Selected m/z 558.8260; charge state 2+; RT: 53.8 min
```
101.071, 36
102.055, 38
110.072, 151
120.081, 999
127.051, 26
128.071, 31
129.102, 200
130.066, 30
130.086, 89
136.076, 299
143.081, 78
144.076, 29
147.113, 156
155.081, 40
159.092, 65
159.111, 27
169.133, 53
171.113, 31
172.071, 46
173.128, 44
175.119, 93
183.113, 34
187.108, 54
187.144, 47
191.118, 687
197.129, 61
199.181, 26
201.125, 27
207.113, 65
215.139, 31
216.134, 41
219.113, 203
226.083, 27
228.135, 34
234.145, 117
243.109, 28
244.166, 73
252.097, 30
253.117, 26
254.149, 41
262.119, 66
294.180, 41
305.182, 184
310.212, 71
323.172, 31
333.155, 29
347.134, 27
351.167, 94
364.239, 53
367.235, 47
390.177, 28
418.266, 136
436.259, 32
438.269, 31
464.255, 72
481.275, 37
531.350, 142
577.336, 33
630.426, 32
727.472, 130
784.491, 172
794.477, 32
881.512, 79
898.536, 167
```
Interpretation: AFNGPVLIASK
Assignment confidence: 99%
PTMs: none
Precursor mass error: +3.2 ppm
Explained intensity: 68%
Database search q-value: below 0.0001
Observed mass: 1115.637 Da
Peak labels: {"immonium F": 120.081, "a2": 191.118, "b2": 219.113, "y1-H2O": 129.102, "y3": 305.182, "y8": 784.491, "y9": 898.536, "y1": 147.113, "y5": 531.350, "y4": 418.266, "y7": 727.472, "y2": 234.145, "y1-NH3": 130.086, "y9-NH3": 881.512, "internal PVL": 310.212, "internal FN": 262.119, "internal PV": 197.129, "internal PV-CO": 169.133, "y7 2+": 364.239, "internal GPVL": 367.235, "internal NG": 172.071, "internal GPV": 254.149, "y2-H2O": 216.134, "internal GP": 155.081, "b3": 333.155, "internal NG-CO": 144.076, "b4": 390.177}

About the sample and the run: Organism of origin: Drosophila melanogaster. Proteins were cut into peptides with trypsin. Measured on Q Exactive (HCD).